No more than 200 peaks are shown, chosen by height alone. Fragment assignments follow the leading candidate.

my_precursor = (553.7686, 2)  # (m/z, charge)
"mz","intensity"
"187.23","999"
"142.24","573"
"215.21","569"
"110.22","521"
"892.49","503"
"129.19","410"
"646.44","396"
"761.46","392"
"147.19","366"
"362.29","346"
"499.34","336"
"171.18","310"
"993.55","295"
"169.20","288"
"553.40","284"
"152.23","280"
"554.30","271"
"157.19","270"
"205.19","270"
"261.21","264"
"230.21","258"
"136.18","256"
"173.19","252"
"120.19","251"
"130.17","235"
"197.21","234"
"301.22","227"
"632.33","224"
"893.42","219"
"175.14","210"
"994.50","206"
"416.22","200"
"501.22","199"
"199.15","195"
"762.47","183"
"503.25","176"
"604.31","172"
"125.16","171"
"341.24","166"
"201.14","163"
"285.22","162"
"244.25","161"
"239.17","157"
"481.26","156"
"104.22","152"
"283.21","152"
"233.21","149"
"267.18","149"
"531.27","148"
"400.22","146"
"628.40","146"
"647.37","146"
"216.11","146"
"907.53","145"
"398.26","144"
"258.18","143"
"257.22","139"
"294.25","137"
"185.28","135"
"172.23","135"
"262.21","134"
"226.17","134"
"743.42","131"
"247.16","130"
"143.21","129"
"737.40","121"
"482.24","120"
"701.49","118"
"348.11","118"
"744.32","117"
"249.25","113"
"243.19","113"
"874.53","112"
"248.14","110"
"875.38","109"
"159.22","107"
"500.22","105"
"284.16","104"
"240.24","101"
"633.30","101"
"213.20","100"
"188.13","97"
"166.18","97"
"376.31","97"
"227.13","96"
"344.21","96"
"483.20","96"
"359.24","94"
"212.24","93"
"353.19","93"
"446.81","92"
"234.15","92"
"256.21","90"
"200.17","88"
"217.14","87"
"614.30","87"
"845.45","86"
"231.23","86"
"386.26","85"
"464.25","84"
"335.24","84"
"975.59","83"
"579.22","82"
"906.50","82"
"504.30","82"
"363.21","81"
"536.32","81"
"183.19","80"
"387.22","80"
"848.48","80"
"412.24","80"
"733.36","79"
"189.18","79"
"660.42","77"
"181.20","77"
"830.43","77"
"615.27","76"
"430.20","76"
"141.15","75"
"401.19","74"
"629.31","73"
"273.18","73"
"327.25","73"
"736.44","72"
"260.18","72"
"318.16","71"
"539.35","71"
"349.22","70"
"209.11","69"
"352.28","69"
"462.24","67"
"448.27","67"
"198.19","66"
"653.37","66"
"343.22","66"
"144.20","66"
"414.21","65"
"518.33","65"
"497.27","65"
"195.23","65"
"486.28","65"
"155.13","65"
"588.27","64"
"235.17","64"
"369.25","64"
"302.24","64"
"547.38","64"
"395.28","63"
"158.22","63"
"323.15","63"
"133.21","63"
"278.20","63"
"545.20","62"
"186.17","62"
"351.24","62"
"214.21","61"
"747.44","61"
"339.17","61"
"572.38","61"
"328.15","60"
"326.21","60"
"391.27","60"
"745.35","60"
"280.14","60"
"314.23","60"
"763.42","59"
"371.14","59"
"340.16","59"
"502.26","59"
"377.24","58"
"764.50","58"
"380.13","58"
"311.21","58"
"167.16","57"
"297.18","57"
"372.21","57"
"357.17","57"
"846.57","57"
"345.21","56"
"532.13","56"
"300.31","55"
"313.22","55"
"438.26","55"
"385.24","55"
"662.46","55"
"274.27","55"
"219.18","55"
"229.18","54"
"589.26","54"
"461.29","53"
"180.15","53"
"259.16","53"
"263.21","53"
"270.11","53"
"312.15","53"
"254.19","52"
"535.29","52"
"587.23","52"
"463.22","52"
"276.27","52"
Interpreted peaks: 187.23 [a2] | 215.21 [b2] | 110.22 [imm. H] | 892.49 [y7] | 129.19 [y1-18] | 646.44 [y5] | 761.46 [y6] | 147.19 [y1] | 362.29 [y3] | 499.34 [y4] | 993.55 [y8] | 261.21 [y2] | 120.19 [imm. F] | 197.21 [b2-18] | 893.42 [y7 13C] | 994.50 [y8 13C] | 762.47 [y6 13C] | 244.25 [y2-17] | 104.22 [imm. M] | 628.40 [y5-18] | 647.37 [y5 13C] | 743.42 [y6-18] | 243.19 [y2-18] | 500.22 [y4 13C] | 363.21 [y3 13C] | 461.29 [b4]
First choice: LTMDFHTNK
Confidence: secure, 99%
Modifications: none
Elemental formula: C48H75N13O15S
Precursor mass error: +0.0 ppm
Bonds covered: 8 of 8
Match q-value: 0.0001
Protein: Small ribosomal subunit protein eS17 (724233, A0A7M7GNT9)
Residues: 24-32
Taxon: Apis mellifera
Observed mass: 1105.523 Da
Order not shown by the fragments: none

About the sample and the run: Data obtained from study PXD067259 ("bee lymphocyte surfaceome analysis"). Species sampled: Apis mellifera. Recorded for this sample: material: hemocytes; extract: cell-surface tryptic shaving peptides. Enzymatic digestion was performed using trypsin. The mass spectrometer used was Orbitrap Exploris 240, with HCD as the fragmentation method. Fragments were measured at unit resolution, so match them within 0.5 m/z.